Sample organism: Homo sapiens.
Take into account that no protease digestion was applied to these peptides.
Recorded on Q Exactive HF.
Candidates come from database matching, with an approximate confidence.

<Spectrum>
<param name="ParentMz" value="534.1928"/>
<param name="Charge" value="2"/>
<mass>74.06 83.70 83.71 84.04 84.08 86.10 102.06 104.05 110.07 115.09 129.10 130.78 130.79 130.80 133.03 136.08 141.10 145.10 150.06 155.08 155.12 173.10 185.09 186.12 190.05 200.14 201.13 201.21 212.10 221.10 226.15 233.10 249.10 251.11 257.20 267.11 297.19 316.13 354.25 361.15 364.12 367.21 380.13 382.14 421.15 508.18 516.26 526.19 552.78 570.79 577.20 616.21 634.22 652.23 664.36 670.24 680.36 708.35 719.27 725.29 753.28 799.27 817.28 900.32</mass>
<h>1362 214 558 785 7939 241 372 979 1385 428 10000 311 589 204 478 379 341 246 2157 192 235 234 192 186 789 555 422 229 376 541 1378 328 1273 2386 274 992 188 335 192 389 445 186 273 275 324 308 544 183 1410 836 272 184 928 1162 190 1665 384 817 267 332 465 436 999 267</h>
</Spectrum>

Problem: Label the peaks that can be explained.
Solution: immonium T 74.06 | immonium E-H2O 84.04 | a1 102.06 | immonium M 104.05 | immonium H 110.07 | y1 150.06 | y2-H2O 233.10 | b2-H2O 249.10 | y2 251.11 | b2 267.11 | b3-H2O 364.12 | y3-H2O 380.13 | b3 382.14 | b4-H2O 421.15 | b5-H2O 508.18 | b5 526.19 | b7-H2O 652.23 | b7 670.24 | b8-CH4SO 753.28 | b8-H2O 799.27 | b8 817.28 | b9-H2O 900.32

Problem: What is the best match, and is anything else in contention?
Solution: EHDGSSGM[Oxidation]TM - 99%

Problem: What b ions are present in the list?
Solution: b2, b3, b5, b7 and b8.

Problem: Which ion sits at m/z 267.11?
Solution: That's b2 at m/z 267.11, in other words the first 2 residues (EH), charge 1+.